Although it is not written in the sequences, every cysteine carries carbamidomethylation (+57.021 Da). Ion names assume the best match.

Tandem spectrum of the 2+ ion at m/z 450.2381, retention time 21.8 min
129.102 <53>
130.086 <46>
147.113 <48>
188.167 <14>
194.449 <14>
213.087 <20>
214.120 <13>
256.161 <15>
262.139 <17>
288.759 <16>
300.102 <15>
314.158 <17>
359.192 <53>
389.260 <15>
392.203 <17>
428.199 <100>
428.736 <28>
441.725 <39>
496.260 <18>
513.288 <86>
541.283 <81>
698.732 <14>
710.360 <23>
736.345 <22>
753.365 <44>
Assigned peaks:
y1: 147.113
y2: 262.139
y3: 359.192
b2: 314.158
b3: 428.199
b4: 541.283
b6: 753.365
y1-H2O: 129.102
y1-NH3: 130.086
a4: 513.288
prec-NH3 2+: 441.725
PD internal: 213.087
Likeliest peptide: [+43.0058]-RNNLPDK
Probability: 90%
Modified residues: carbamylation on the N-terminus; Chemical formula: C36H62N14O13; Monoisotopic mass: 898.4621 Da; Error: -0.5 ppm; Backbone bonds with an ion: 5 of 6; Neutral mass: 898.462 Da; Order not shown by the fragments: R1-N2

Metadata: The material is from Trichoplusia ni. Conditions of this sample: strain: High Five cells; material: purified recombinant human UBR4/KCMF1/CALM1 complex with copurified insect proteins; extract: HisTrap affinity and size-exclusion purification. Proteins were subjected to digestion with trypsin. Instrument: Orbitrap Exploris 480; fragmentation: HCD.